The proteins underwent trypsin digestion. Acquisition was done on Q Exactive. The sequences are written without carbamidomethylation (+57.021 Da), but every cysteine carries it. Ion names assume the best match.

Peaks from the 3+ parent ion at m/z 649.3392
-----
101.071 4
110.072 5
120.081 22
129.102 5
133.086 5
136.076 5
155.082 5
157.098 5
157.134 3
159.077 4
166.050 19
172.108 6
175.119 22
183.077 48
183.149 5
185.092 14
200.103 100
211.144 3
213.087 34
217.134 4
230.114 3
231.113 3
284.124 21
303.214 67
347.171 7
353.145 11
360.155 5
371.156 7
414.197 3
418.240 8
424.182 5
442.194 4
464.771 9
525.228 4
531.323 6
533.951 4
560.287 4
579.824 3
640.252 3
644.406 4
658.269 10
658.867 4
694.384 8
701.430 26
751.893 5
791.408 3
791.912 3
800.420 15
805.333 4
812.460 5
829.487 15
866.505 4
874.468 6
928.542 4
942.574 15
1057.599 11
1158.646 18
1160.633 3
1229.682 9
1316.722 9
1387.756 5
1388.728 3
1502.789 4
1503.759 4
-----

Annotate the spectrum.
101.07,immonium Q
120.08,immonium F
159.08,internal AS
172.11,a(2)
175.12,y(1)
183.08,b(2)-NH3
185.09,internal PD-CO
200.10,b(2)
213.09,internal PD
230.11,internal ASA
284.12,internal PDA
303.21,y(2)
347.17,b(3)
360.16,internal FPD
371.16,internal PDAS
414.20,internal DLQG
418.24,y(3)
442.19,internal PDASA
531.32,y(4)
533.95,y(15) 3+
579.82,y(10) 2+
644.41,y(5)
658.87,y(12) 2+
694.38,y(13) 2+
701.43,y(6)
751.89,y(14) 2+
791.41,y(15)-H2O 2+
791.91,y(15)-NH3 2+
800.42,y(15) 2+
812.46,y(7)-NH3
829.49,y(7)
942.57,y(8)
1057.60,y(9)
1158.65,y(10)
1229.68,y(11)
1316.72,y(12)
1387.76,y(13)
1502.79,y(14)

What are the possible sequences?
AQFPDASATDLQGLIDKR
Probability correct: 0.99